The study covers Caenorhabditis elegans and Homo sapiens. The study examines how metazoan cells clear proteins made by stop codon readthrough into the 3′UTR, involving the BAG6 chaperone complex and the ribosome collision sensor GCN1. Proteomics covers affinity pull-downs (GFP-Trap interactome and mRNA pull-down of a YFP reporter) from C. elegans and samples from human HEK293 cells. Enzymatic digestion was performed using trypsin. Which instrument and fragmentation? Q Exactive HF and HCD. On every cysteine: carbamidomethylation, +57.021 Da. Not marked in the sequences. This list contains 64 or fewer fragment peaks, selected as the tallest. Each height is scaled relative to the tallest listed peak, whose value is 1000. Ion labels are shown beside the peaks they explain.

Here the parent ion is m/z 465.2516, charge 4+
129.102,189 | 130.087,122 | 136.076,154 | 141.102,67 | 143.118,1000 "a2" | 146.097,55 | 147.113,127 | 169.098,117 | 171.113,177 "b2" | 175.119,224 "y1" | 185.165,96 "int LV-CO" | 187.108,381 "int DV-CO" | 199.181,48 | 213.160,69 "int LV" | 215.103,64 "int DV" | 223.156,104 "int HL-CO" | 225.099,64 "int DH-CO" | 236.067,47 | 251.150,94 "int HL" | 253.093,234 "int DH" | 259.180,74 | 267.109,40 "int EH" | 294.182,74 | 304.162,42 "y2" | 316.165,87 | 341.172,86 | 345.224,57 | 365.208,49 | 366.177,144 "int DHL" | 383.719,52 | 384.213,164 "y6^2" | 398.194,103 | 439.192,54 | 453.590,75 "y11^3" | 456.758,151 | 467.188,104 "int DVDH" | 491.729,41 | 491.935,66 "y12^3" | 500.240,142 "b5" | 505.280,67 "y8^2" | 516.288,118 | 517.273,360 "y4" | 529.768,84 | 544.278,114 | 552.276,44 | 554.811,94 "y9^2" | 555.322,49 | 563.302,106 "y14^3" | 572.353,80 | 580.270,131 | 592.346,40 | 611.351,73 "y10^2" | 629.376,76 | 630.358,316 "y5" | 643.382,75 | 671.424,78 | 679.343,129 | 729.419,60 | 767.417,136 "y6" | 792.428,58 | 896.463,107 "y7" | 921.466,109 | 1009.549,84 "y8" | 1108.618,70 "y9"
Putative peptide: GLDVDHLVIEHINVQ(+0.98)R
Confidence: 85%
Competing matches: GLDVDHLVIEHIN(+0.98)VQR, probability 15%
The site of the modification is ambiguous.
Modified residues: deamidation on Q15; Monoisotopic mass: 1856.9745 Da; Precursor mass error: +1.5 ppm; Bond coverage: 12 of 15; Measured neutral mass: 1856.977 Da; Order not fixed by the main ion series: G1-L2, D3-V4, N13-V14